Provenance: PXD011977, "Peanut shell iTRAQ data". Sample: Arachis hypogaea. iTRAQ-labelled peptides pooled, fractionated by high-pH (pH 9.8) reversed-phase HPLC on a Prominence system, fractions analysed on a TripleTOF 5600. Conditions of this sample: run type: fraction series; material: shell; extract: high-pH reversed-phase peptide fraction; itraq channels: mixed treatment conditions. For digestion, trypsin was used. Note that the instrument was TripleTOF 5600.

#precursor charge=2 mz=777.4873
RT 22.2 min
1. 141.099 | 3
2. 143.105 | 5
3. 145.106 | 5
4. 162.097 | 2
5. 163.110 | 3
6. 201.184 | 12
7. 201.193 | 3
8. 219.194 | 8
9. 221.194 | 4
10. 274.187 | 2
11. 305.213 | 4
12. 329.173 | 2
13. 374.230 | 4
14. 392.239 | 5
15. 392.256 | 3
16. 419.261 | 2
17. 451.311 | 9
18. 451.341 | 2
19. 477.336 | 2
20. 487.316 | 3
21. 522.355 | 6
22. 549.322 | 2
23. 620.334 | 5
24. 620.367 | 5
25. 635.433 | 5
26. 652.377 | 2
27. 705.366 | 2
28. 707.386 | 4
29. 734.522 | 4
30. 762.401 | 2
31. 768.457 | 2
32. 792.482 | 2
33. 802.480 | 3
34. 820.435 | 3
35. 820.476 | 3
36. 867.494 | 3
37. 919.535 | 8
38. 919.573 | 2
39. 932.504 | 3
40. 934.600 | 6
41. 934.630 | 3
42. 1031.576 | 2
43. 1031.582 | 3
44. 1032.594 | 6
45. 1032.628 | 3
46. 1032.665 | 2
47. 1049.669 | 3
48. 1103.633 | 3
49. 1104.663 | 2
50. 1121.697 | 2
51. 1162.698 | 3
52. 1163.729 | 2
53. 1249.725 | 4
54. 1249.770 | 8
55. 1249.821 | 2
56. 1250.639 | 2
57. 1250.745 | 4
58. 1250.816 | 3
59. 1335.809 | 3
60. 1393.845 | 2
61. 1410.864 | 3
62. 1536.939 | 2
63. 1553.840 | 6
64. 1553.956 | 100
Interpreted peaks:
451.311 y(1) +K(+304.21)
522.355 y(2) +A
635.433 y(3) +I
734.522 y(4) +V
934.630 y(6) +SL
1049.669 y(7) +D
392.239 b(1) +(+304.21)-S
620.367 b(3) +ID
707.386 b(4) +S
820.476 b(5) +L
919.535 b(6) +V
1032.628 b(7) +I
487.316 b(2)-H2O
477.336 a(2)
792.482 a(5)
305.213 whole tag
Rank 1: (+304.21)-SIDSLVIAK(+304.21)
Reliability: 0.99
Competing matches: n/a
PTMs: an iTRAQ 8-plex tag on the N-terminus and an iTRAQ 8-plex tag on K9
Formula: C56[13C]14H124N16[15N]2O20
Share of listed intensity explained: 21%
Backbone bonds with an ion: 8 of 8
Protein match: Protein disulfide-isomerase (Ahy_B08g094091, A0A444Y833)
Position in protein: 484-492
Neutral mass: 1552.960 Da
Order not fixed by the main ion series: none